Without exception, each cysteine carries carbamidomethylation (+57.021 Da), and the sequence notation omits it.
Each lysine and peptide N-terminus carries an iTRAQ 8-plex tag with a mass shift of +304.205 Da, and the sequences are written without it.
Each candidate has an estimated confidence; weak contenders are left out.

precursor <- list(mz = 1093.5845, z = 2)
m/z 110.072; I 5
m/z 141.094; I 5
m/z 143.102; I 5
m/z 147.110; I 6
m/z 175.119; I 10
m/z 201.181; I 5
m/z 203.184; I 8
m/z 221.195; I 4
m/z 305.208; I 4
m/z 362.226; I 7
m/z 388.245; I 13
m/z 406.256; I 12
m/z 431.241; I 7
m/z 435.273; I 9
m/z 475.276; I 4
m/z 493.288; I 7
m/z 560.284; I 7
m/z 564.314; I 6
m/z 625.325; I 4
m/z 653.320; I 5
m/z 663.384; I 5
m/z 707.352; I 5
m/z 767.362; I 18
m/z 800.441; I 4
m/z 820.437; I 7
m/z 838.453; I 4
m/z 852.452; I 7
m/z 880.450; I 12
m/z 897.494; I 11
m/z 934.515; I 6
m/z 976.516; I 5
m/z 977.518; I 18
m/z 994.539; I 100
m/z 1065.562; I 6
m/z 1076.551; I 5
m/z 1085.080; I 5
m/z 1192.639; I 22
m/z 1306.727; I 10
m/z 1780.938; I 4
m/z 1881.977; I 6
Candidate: TSCNLNVVPPHVEFLR 99%
Modifications: only the fixed ones
Molecular formula: C90[13C]7H156N27[15N]O27S
Theoretical neutral mass: 2185.1621 Da
Precursor mass error: -3.5 ppm
Intensity explained: 79%
Stretches of unproven order: N6-V8, F14-L15
What each peak is:
ion	m/z
H immonium	110.072
y1	175.119
b1	406.256
internal VPPH	431.241
y3	435.273
b2-H2O	475.276
b2	493.288
internal PPHVE	560.284
y4	564.314
a3	625.325
b3	653.320
y5	663.384
internal PPHVEF	707.352
b4	767.362
y6	800.441
y14-H2O++	838.453
a5	852.452
b5	880.450
y7	897.494
y8-NH3	977.518
y8	994.539
b7-NH3	1076.551
parent-NH3++	1085.080
b8	1192.639
y11	1306.727
y15	1780.938
b14-NH3	1881.977

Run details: Species of origin: Sus scrofa domesticus. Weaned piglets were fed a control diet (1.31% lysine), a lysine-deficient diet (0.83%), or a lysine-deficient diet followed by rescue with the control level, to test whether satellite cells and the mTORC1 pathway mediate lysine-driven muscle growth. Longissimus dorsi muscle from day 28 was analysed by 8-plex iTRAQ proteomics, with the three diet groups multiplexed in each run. Sample details: run type: fraction series; strain: Duroc x Landrace x Large White crossbred; material: longissimus dorsi skeletal muscle; multiplexed diets: control (1.31% lysine), lysine deficiency (0.83% lysine), lysine rescue, pooled reference; fraction: 10. The peptides result from digestion with trypsin. Fragmentation was carried out by HCD, with Orbitrap Fusion as the instrument.